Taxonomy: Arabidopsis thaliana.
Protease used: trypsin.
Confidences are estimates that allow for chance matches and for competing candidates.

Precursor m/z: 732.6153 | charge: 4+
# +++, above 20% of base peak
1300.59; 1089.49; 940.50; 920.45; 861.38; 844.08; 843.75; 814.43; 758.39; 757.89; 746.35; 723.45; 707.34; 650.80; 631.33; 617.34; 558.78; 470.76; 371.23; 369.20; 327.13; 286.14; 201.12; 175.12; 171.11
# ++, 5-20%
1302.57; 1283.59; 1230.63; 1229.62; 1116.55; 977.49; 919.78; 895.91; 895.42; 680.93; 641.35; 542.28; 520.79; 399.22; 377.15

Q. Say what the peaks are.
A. y1 = 175.12, y2 = 369.20, y4 = 631.33, y5 = 746.35, y6 = 861.38, y8 = 1089.49, y10 = 1300.59, y10^2 = 650.80, y11^2 = 707.34, y14^2 = 895.42, y21^3 = 843.75, y23^3 = 919.78, b2 = 171.11, b3 = 286.14, b4 = 399.22, b9 = 940.50, b9^2 = 470.76, b14^2 = 757.89, b15^2 = 814.43, b18^2 = 977.49, y10-NH3 = 1283.59, a4 = 371.23, internal PND = 327.13, internal NFD = 377.15, internal PHVAH = 542.28, internal PHVAHV = 641.35, b14^2+i = 758.39, y21^3+i = 844.08

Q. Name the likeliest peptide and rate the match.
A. {"GLDIPHVAHVVNFDLPNDIDDYVH[Carbamidomethyl]R": 0.90}

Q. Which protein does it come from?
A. DEAD-box ATP-dependent RNA helicase 37 (RH37, Q84W89), residues 481 to 505 (not unique: other genes encoding it, 5).

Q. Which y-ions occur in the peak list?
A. y1, y2, y4, y5, y6, y8, y10, y11, y14, y21 and y23.